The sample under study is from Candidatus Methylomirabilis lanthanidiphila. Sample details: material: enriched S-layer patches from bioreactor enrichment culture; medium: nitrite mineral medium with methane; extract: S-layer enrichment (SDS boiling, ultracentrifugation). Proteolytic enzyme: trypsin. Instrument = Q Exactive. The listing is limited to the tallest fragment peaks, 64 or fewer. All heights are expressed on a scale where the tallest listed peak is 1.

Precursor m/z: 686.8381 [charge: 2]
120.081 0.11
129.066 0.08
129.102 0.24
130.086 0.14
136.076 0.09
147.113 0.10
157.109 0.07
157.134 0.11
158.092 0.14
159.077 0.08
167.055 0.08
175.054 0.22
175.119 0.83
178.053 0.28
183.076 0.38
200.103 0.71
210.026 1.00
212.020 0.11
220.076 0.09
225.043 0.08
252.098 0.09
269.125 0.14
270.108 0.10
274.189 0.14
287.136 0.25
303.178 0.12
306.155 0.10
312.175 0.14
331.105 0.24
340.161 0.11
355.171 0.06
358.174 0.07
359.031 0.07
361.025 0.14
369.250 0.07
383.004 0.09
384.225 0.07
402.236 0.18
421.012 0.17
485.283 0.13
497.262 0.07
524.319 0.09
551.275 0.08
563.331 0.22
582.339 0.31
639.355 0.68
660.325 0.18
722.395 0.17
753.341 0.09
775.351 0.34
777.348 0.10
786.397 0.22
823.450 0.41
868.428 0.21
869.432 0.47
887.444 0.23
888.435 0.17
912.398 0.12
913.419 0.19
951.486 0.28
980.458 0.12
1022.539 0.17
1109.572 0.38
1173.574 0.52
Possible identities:
#1 AQSAQTM(+15.99)GPPNVR	near certain, 99%
Formula: C55H93N19O20S
Protein match: Uncharacterized protein (MELA_02082, A0A564ZLG0)
Peptide ends: one end was not made by the enzyme
Ion assignments:
ion	m/z
y1-H2O	157.109
y1-NH3	158.092
int(SA)	159.077
y1	175.119
b2-NH3	183.076
b2	200.103
b3-H2O	269.125
b3-NH3	270.108
y2	274.189
b3	287.136
b4-H2O	340.161
b4	358.174
y4	485.283
y5	582.339
y6	639.355
y7-CH4SO	722.395
y7	786.397
y8-CH4SO	823.450
y8-H2O	869.432
y8	887.444
y10-CH4SO	1022.539
y11-CH4SO	1109.572
y11	1173.574